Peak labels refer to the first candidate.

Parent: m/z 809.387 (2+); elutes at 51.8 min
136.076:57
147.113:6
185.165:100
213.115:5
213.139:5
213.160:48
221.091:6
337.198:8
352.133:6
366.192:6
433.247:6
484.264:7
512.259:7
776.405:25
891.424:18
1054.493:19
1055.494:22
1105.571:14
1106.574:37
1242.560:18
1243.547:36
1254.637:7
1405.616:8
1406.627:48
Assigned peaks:
136.076,immonium Y
147.113,y1
185.165,a2
213.160,b2
221.091,int. YG
352.133,int. YGM
433.247,b4
776.405,y7
891.424,y8
1054.493,y9
1055.494,y9 iso1
1242.560,y11
1405.616,y12
Match: VIYGMYDGGFRPDK [confident, 99%]
Modifications: none; Formula: C74H108N18O21S; Theoretical neutral mass: 1616.7657 Da; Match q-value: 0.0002; Order not shown by the fragments: V1-I2, G8-D13

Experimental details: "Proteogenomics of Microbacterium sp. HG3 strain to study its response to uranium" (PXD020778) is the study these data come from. Organism: Microbacterium sp. The sample: strain: HG3. The proteins had been digested by trypsin. Data acquired on Q Exactive HF.